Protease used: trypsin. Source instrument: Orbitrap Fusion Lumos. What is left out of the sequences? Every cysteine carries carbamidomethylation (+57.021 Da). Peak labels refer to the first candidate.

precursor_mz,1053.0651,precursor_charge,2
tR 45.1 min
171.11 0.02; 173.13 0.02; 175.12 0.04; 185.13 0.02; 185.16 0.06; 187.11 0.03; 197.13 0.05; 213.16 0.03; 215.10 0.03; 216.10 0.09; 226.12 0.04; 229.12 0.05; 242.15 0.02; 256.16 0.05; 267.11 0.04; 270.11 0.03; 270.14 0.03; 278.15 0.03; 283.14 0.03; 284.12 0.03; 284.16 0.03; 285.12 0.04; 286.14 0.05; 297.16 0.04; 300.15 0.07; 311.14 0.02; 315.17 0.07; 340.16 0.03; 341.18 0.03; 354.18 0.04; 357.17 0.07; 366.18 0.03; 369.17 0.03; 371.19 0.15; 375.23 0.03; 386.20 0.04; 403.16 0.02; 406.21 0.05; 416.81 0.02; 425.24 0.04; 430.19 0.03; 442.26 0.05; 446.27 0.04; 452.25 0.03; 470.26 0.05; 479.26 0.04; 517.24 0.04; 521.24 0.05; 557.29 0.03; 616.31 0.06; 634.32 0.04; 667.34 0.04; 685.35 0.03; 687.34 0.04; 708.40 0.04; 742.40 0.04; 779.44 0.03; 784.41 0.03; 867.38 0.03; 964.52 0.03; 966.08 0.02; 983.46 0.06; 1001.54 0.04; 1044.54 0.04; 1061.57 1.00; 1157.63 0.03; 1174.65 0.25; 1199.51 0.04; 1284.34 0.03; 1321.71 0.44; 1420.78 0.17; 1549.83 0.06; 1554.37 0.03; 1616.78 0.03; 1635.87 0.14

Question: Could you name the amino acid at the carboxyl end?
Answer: Arginine, i.e. R.

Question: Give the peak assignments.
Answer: 175.12 = y1; 375.23 = y3; 446.27 = y4; 708.40 = y6; 779.44 = y7; 964.52 = y9; 1061.57 = y10; 1174.65 = y11; 1321.71 = y12; 1420.78 = y13; 1635.87 = y15; 256.16 = b3; 371.19 = b4; 470.26 = b5; 557.29 = b6; 685.35 = b7; 784.41 = b8; 1157.63 = y11-NH3; 452.25 = b5-H2O; 667.34 = b7-H2O; 442.26 = a5; 1044.54 = precursor-NH3 2+; 171.11 = int VA; 185.13 = int AL; 187.11 = int VS; 215.10 = int DV; 216.10 = int SQ; 229.12 = int LD; 283.14 = int PGQ; 297.16 = int VSQ-H2O; 300.15 = int ALD; 315.17 = int VSQ; 354.18 = int PGQA; 430.19 = int DVSQ; 517.24 = int PGQAY; 616.31 = int PGQAYV

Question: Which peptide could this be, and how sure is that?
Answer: AALDVSQVFLPGQAYVALSR 99%

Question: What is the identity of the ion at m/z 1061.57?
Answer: m/z 1061.57 is due to y10, that is, the last 10 residues (PGQAYVALSR), charge 1+.

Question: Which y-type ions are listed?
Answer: y1, y3, y4, y6, y7, y9, y10, y11, y12, y13 and y15.

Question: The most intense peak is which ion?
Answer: m/z: 1061.57 | Ion: y10 | Description: the last 10 residues (PGQAYVALSR), charge 1+

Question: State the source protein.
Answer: AAA ATPase (Fjoh_0999, A5FL82), residues 394 to 413.